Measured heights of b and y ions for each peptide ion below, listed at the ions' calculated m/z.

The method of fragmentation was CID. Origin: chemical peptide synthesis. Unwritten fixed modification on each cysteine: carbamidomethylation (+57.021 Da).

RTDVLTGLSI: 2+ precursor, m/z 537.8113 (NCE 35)
• 219.134|46 = y(2)
• 258.156|2 = b(2)
• 332.218|1 = y(3)
• 372.206|1 = b(7)^2
• 373.183|1 = b(3)
• 389.239|9 = y(4)
• 428.748|30 = b(8)^2
• 472.251|100 = b(4)
• 490.287|18 = y(5)
• 585.336|21 = b(5)
• 603.371|5 = y(6)
• 686.383|18 = b(6)
• 743.405|10 = b(7)
• 856.489|94 = b(8)
• 943.521|27 = b(9)

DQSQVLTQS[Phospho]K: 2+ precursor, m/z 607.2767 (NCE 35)
• 244.093|15 = b(2)
• 314.111|5 = y(2)
• 331.125|3 = b(3)
• 442.170|5 = y(3)
• 459.183|5 = b(4)
• 485.734|2 = y(8)^2
• 543.217|32 = y(4)
• 549.763|23 = y(9)^2
• 558.252|100 = b(5)
• 656.302|27 = y(5)
• 671.336|14 = b(6)
• 755.370|19 = y(6)
• 772.384|4 = b(7)
• 883.428|3 = y(7)
• 900.442|3 = b(8)
• 970.461|28 = y(8)

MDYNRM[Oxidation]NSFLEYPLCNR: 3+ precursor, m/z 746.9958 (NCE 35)
• 289.162|1 = y(2)
• 330.168|13 = y(5)^2
• 411.700|13 = y(6)^2
• 449.193|5 = y(3)
• 476.221|2 = y(7)^2
• 514.700|4 = b(8)^2
• 524.181|2 = b(4)
• 532.763|7 = y(8)^2
• 562.277|10 = y(4)
• 588.234|12 = b(9)^2
• 606.298|3 = y(9)^2
• 644.776|19 = b(10)^2
• 649.814|2 = y(10)^2
• 659.329|100 = y(5)
• 680.282|2 = b(5)
• 706.835|5 = y(11)^2
• 709.297|63 = b(11)^2
• 780.353|2 = y(12)^2
• 790.829|63 = b(12)^2
• 822.393|43 = y(6)
• 827.317|3 = b(6)
• 839.355|4 = b(13)^2
• 895.897|5 = b(14)^2
• 915.425|2 = y(14)^2
• 941.360|3 = b(7)
• 951.435|29 = y(7)
• 975.913|3 = b(15)^2
• 996.956|6 = y(15)^2
• 1028.392|5 = b(8)
• 1032.934|1 = b(16)^2
• 1054.470|4 = y(16)^2
• 1064.519|12 = y(8)
• 1175.461|7 = b(9)
• 1211.588|2 = y(9)
• 1288.545|3 = b(10)
• 1417.588|5 = b(11)
• 1580.651|4 = b(12)

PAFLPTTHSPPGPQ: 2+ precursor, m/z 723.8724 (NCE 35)
• 244.129|6 = y(2)
• 301.151|1 = y(3)
• 316.166|20 = b(3)
• 398.203|9 = y(4)
• 429.250|17 = b(4)
• 461.225|1 = y(9)^2
• 495.256|28 = y(5)
• 509.751|7 = y(10)^2
• 525.274|1 = b(10)^2
• 526.302|3 = b(5)
• 566.293|3 = y(11)^2
• 573.801|4 = b(11)^2
• 582.288|11 = y(6)
• 602.311|7 = b(12)^2
• 627.350|4 = b(6)
• 639.828|5 = y(12)^2
• 650.838|26 = b(13)^2
• 675.346|3 = y(13)^2
• 820.395|3 = y(8)
• 865.457|9 = b(8)
• 921.442|3 = y(9)
• 952.489|19 = b(9)
• 1018.495|100 = y(10)
• 1049.542|7 = b(10)
• 1131.579|8 = y(11)
• 1146.594|2 = b(11)
• 1203.616|11 = b(12)
• 1278.648|3 = y(12)
• 1300.668|5 = b(13)

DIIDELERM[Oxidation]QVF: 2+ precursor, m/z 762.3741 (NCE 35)
• 566.271|3 = b(9)^2
• 630.300|33 = b(10)^2
• 648.319|2 = y(10)^2
• 679.835|100 = b(11)^2
• 696.350|3 = y(5)
• 699.356|2 = b(6)
• 825.392|1 = y(6)
• 828.399|3 = b(7)
• 984.500|4 = b(8)
• 1131.535|3 = b(9)
• 1259.594|5 = b(10)

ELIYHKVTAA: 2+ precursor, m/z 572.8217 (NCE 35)
• 243.134|36 = b(2)
• 245.155|1 = y(5)^2
• 262.140|12 = y(3)
• 313.685|16 = y(6)^2
• 328.674|3 = b(5)^2
• 356.218|19 = b(3)
• 361.208|4 = y(4)
• 392.721|4 = b(6)^2
• 395.216|32 = y(7)^2
• 442.255|13 = b(7)^2
• 451.758|59 = y(8)^2
• 489.303|47 = y(5)
• 492.779|17 = b(8)^2
• 508.300|30 = y(9)^2
• 519.281|54 = b(4)
• 528.298|42 = b(9)^2
• 626.362|77 = y(6)
• 656.340|14 = b(5)
• 784.435|21 = b(6)
• 789.425|100 = y(7)
• 883.504|34 = b(7)
• 902.509|37 = y(8)
• 984.551|12 = b(8)

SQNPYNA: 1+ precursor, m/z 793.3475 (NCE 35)
• 330.141|3 = b(3)
• 367.161|3 = y(3)
• 464.214|100 = y(4)
• 578.257|58 = y(5)
• 590.257|8 = b(5)
• 704.300|53 = b(6)
• 706.315|3 = y(6)

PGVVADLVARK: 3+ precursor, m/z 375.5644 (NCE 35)
• 147.113|3 = y(1)
• 155.081|8 = b(2)
• 187.629|3 = y(3)^2
• 237.163|19 = y(4)^2
• 254.150|6 = b(3)
• 293.705|100 = y(5)^2
• 303.214|4 = y(2)
• 351.219|7 = y(6)^2
• 353.218|13 = b(4)
• 386.737|4 = y(7)^2
• 424.255|6 = b(5)
• 436.272|22 = y(8)^2
• 473.319|42 = y(4)
• 485.806|27 = y(9)^2
• 489.790|8 = b(10)^2
• 514.317|96 = y(10)^2
• 539.282|64 = b(6)
• 586.404|7 = y(5)
• 652.366|18 = b(7)
• 701.430|2 = y(6)
• 772.468|2 = y(7)

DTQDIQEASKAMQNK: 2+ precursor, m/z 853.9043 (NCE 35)
• 261.156|6 = y(2)
• 345.140|4 = b(3)
• 389.214|8 = y(3)
• 439.232|2 = y(8)^2
• 460.167|29 = b(4)
• 503.753|6 = y(9)^2
• 520.255|20 = y(4)
• 558.762|4 = b(10)^2
• 567.782|2 = y(10)^2
• 573.251|16 = b(5)
• 591.292|29 = y(5)
• 594.281|2 = b(11)^2
• 624.324|33 = y(11)^2
• 659.801|2 = b(12)^2
• 681.838|22 = y(12)^2
• 701.310|12 = b(6)
• 719.387|20 = y(6)
• 723.830|10 = b(13)^2
• 745.867|6 = y(13)^2
• 780.852|12 = b(14)^2
• 796.391|100 = y(14)^2
• 806.419|45 = y(7)
• 830.353|22 = b(7)
• 877.456|57 = y(8)
• 901.390|12 = b(8)
• 988.422|18 = b(9)
• 1006.499|47 = y(9)
• 1116.517|10 = b(10)
• 1134.557|45 = y(10)
• 1187.554|12 = b(11)
• 1247.641|12 = y(11)
• 1318.594|16 = b(12)
• 1362.668|8 = y(12)
• 1446.653|12 = b(13)
• 1560.696|4 = b(14)

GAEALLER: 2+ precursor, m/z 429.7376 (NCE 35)
• 129.066|10 = b(2)
• 175.119|11 = y(1)
• 258.108|15 = b(3)
• 301.187|3 = y(5)^2
• 304.162|51 = y(2)
• 329.146|35 = b(4)
• 365.708|44 = y(6)^2
• 401.227|4 = y(7)^2
• 417.246|100 = y(3)
• 442.230|59 = b(5)
• 530.330|65 = y(4)
• 555.314|40 = b(6)
• 601.367|56 = y(5)
• 684.356|15 = b(7)
• 730.409|20 = y(6)

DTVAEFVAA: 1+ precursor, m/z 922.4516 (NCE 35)
• 516.230|3 = b(5)
• 536.271|2 = y(5)
• 607.309|3 = y(6)
• 663.298|23 = b(6)
• 762.367|100 = b(7)
• 833.404|96 = b(8)

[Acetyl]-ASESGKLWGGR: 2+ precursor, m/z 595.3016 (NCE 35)
• 175.119|2 = y(1)
• 201.087|4 = b(2)
• 232.140|3 = y(2)
• 289.162|31 = y(3)
• 301.643|2 = b(6)^2
• 330.130|12 = b(3)
• 358.714|3 = y(6)^2
• 387.224|6 = y(7)^2
• 417.162|9 = b(4)
• 430.741|54 = y(8)^2
• 474.183|3 = b(5)
• 475.241|86 = y(4)
• 495.262|8 = y(9)^2
• 538.778|100 = y(10)^2
• 588.325|70 = y(5)
• 602.278|7 = b(6)
• 715.362|23 = b(7)
• 716.420|27 = y(6)
• 773.442|55 = y(7)
• 860.474|54 = y(8)
• 901.441|7 = b(8)
• 989.516|7 = y(9)
• 1076.548|3 = y(10)

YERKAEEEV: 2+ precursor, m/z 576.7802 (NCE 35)
• 247.129|3 = y(2)
• 289.158|2 = b(4)^2
• 293.113|6 = b(2)
• 376.171|3 = y(3)
• 389.198|9 = b(6)^2
• 430.727|40 = y(7)^2
• 449.214|6 = b(3)
• 453.719|33 = b(7)^2
• 495.249|14 = y(8)^2
• 505.214|4 = y(4)
• 518.241|100 = b(8)^2
• 576.251|3 = y(5)
• 648.346|12 = b(5)
• 704.346|4 = y(6)
• 777.389|33 = b(6)
• 860.447|9 = y(7)
• 906.432|24 = b(7)
• 989.490|3 = y(8)
• 1035.474|3 = b(8)